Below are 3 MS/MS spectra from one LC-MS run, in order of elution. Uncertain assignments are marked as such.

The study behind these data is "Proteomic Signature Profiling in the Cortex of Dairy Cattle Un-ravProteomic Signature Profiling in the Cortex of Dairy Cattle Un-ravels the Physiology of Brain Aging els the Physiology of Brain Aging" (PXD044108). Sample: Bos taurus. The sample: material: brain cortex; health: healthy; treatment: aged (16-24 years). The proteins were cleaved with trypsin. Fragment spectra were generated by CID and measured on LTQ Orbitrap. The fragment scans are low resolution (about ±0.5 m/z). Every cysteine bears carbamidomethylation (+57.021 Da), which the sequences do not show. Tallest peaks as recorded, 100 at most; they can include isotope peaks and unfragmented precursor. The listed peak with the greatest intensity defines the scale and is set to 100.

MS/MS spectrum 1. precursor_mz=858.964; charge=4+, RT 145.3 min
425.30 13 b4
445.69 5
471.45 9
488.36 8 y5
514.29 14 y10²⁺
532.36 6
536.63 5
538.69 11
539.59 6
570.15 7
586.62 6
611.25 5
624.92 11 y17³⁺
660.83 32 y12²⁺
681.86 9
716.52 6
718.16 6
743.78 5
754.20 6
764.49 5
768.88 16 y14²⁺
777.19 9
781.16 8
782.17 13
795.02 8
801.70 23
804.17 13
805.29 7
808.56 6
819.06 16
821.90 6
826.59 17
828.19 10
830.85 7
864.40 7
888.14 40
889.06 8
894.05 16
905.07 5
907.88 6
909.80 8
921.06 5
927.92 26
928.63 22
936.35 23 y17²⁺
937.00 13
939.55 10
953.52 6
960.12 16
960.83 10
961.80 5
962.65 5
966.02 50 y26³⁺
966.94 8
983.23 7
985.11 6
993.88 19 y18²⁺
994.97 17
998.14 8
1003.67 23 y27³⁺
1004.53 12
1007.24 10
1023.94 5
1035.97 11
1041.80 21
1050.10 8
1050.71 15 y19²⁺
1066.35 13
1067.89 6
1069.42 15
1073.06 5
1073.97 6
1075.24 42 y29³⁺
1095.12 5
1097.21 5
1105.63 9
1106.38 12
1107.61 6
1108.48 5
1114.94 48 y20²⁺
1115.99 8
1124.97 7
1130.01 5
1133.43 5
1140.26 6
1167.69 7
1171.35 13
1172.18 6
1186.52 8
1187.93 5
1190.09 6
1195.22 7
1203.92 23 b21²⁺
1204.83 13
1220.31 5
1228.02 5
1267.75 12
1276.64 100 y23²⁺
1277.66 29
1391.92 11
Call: IPTLLNTQPLLELDYTATDRHPQ[Deamidated]ALEAAQAK (more likely than not); IPTLLNTQPLLELDYTATDRHPQALEAAQ[Deamidated]AK (less likely)
Protein match: Fatty acid synthase (FASN, Q71SP7)
Location: 1258-1288

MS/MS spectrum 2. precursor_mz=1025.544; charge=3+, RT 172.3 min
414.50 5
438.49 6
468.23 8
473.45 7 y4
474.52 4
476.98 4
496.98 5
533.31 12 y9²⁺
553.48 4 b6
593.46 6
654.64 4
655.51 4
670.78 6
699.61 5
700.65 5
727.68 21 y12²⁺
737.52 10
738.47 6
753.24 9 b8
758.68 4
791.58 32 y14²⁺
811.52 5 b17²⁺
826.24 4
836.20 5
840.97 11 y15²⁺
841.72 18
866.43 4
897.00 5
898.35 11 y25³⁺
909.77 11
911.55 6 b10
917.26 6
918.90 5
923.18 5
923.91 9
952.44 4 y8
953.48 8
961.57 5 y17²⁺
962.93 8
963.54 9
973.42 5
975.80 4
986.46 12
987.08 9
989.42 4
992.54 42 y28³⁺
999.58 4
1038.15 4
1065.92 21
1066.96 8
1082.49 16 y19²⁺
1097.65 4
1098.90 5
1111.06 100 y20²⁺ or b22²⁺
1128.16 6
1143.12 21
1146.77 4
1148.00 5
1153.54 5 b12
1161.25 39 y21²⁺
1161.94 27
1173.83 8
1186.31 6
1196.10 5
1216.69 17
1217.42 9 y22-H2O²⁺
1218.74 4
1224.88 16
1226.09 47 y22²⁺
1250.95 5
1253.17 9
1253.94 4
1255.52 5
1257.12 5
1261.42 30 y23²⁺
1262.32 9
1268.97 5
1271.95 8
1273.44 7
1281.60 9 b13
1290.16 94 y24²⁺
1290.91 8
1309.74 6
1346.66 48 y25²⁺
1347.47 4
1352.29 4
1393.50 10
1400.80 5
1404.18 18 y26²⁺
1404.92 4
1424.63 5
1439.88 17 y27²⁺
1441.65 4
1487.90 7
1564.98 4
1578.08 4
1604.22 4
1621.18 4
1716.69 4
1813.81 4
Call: VPADLGAETGLQ[Deamidated]QLVGALCDLPRPEGLQR (highly likely); VPADLGAETGLQQ[Deamidated]LVGALCDLPRPEGLQR (less likely)
Share of listed intensity explained: 54%
Protein match: Sepiapterin reductase (SPR, Q17QK8)
Location: 72-100

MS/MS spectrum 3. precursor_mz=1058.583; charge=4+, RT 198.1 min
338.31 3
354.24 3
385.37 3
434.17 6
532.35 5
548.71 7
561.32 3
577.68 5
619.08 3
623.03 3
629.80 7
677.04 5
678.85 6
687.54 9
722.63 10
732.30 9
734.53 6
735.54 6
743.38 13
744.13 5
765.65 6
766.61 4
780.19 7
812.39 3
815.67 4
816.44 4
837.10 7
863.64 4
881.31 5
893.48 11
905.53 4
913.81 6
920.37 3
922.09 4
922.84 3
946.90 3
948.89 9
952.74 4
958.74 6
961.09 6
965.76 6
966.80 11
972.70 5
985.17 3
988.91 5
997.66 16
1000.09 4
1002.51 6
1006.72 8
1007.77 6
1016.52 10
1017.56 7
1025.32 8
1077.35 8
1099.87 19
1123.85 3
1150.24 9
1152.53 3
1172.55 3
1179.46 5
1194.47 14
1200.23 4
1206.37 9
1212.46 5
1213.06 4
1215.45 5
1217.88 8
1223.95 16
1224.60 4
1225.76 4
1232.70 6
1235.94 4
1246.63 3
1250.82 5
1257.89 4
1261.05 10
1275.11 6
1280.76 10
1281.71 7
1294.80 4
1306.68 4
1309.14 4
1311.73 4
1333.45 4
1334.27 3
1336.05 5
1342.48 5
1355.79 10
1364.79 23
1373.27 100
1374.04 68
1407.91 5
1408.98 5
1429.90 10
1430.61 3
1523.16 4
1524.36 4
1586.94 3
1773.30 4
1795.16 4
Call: no reliable match